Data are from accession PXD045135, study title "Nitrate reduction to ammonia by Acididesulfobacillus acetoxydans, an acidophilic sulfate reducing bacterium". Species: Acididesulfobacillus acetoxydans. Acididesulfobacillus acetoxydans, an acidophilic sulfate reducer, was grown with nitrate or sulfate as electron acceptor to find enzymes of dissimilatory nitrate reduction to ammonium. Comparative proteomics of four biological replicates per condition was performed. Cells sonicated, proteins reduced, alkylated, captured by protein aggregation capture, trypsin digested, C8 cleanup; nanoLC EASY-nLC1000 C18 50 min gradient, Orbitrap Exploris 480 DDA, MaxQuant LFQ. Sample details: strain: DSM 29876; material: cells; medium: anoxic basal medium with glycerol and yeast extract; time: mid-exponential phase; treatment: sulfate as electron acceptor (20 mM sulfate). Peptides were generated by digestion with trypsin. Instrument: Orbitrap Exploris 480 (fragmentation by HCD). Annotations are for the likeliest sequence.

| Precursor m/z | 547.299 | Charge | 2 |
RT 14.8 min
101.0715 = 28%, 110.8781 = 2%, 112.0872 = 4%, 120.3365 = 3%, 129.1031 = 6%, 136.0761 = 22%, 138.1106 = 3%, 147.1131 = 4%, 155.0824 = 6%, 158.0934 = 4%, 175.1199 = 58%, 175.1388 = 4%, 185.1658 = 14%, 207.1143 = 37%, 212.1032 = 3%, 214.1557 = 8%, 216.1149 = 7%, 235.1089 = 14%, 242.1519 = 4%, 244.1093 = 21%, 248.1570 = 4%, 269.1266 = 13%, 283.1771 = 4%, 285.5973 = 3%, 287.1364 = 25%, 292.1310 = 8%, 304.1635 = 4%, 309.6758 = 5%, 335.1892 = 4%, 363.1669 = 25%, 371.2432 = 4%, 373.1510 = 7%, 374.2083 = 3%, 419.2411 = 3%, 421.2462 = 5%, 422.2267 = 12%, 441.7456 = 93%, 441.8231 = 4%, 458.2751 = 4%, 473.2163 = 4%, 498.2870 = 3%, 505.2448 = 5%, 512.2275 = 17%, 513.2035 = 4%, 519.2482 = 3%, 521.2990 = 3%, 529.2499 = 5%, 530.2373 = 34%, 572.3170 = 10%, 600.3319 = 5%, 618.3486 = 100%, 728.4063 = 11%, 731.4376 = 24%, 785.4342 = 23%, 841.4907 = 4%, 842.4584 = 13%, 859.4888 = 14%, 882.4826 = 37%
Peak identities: 101.07 imm(Q) | 129.10 y1-18 | 136.08 imm(Y) | 147.11 y1 | 207.11 a2 | 235.11 b2 | 248.16 y2 | 309.68 y6^2 | 335.19 y3 | 363.17 b3 | 421.25 y8-18^2 | 422.23 y4 | 521.30 y5 | 600.33 y6-18 | 618.35 y6 | 731.44 y7 | 841.49 y8-18 | 842.46 y8-17 | 859.49 y8
Sequence: AYQIPVSSTK
Match confidence: high, 99%
Modifications: none | Monoisotopic mass: 1092.5815 Da | Intensity explained: 41% | Cleavages seen: 8 of 9 | Organism: Acididesulfobacillus acetoxydans
Looks chimeric with: VIPGGVNSPVR [z=2] - 175.12 y1 | 371.24 y3 | 458.28 y4 | 572.32 y5 | 728.41 y7 | 882.48 y9